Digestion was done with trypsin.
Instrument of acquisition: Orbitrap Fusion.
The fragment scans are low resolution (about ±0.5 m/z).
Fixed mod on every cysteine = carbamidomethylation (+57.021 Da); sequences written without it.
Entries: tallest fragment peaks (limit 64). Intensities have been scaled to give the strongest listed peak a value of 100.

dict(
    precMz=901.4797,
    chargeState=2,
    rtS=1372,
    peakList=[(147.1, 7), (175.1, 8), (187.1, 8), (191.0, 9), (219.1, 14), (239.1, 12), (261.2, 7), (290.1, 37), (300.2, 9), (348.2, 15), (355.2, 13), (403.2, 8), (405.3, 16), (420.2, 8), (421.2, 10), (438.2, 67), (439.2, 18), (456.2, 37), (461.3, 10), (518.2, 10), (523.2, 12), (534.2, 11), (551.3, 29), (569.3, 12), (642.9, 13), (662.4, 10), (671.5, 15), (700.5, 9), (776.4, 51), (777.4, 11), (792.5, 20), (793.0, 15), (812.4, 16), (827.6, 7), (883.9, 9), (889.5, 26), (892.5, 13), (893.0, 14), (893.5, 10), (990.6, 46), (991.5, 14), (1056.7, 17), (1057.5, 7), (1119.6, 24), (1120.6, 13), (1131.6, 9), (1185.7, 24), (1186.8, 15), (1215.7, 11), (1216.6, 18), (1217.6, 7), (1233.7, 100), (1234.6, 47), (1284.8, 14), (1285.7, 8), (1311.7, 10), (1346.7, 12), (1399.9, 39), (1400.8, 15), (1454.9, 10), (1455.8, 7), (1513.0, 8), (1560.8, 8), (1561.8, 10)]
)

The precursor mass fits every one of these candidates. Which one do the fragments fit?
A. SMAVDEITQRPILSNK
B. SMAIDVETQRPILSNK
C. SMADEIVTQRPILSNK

Choice B, SMAIDVETQRPILSNK. Totals of matched b and y ions: 13 for A, 20 for B and 15 for C.

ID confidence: very strong
Fragment annotation: 147.1 (y1), 191.0 (a2), 219.1 (b2), 261.2 (y2), 290.1 (b3), 348.2 (y3), 403.2 (b4), 461.3 (y4), 518.2 (b5), 642.9 (y11^2), 671.5 (y6), 700.5 (y12^2), 792.5 (y14^2), 827.6 (y7), 892.5 (precursor-18^2), 1056.7 (y9), 1131.6 (b10), 1185.7 (y10), 1186.8 (y10 M+1), 1284.8 (y11), 1285.7 (y11 M+1), 1399.9 (y12), 1400.8 (y12 M+1), 1454.9 (b13), 1455.8 (b13 M+1), 1513.0 (y13)